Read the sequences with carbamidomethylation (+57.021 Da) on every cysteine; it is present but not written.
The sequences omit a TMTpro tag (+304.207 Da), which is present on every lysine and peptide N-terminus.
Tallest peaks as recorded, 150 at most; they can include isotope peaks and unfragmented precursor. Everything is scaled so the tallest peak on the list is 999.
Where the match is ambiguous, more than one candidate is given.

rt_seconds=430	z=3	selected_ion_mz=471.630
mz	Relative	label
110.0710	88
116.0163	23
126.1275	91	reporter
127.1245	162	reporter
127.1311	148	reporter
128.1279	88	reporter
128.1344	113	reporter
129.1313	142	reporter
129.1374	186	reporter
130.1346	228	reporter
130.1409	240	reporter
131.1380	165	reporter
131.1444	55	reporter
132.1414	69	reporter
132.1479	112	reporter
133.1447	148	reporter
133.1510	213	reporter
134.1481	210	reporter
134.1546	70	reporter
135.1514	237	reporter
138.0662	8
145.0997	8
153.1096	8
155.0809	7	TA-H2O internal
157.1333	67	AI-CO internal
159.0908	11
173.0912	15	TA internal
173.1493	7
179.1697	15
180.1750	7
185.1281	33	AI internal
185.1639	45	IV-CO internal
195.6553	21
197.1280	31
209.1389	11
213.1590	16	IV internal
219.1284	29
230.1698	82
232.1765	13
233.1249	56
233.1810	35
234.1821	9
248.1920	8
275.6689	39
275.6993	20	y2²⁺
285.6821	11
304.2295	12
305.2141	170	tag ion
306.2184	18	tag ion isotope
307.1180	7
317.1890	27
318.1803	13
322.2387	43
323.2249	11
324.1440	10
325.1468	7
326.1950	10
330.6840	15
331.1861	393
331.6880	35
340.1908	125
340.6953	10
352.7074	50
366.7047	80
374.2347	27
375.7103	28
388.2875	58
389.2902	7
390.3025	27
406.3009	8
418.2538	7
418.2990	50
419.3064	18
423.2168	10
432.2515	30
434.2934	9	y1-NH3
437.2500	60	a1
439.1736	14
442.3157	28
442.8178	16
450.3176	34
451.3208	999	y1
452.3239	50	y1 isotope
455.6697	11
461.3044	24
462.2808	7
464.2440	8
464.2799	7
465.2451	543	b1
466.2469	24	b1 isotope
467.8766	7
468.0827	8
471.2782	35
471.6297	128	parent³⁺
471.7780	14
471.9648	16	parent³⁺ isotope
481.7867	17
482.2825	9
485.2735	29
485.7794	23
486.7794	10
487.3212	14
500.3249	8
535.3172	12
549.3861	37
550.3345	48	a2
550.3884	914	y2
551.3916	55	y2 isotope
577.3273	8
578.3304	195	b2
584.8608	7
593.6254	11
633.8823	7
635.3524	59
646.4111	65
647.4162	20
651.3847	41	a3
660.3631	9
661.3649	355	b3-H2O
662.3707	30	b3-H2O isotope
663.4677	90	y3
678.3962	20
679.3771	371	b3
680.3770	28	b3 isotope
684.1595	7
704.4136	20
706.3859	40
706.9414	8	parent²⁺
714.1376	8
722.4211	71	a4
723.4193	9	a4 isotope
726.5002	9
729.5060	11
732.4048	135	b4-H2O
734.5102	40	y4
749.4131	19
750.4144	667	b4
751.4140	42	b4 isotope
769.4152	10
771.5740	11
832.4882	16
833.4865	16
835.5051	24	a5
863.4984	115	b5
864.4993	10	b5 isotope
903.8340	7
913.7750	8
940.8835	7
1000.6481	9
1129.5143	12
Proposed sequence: CLTAIVK (0.99)
Elemental formula: C51[13C]14H115N11[15N]4O16S
Monoisotopic mass: 1411.8718 Da
Explained intensity: 77%
Backbone bonds with an ion: 6 of 6
Protein: Annexin A1 (ANXA1, P04083)
Residues: 263-269
Species: Homo sapiens
Stretches of unproven order: none

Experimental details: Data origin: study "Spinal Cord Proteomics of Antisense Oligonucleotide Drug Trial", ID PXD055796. Organism: Homo sapiens. Sample conditions: run type: fraction series; material: spinal cord tissue; extract: high-pH reversed-phase peptide fraction; fraction: 25. For digestion, trypsin was used. Instrument: Orbitrap Astral; fragmentation: HCD.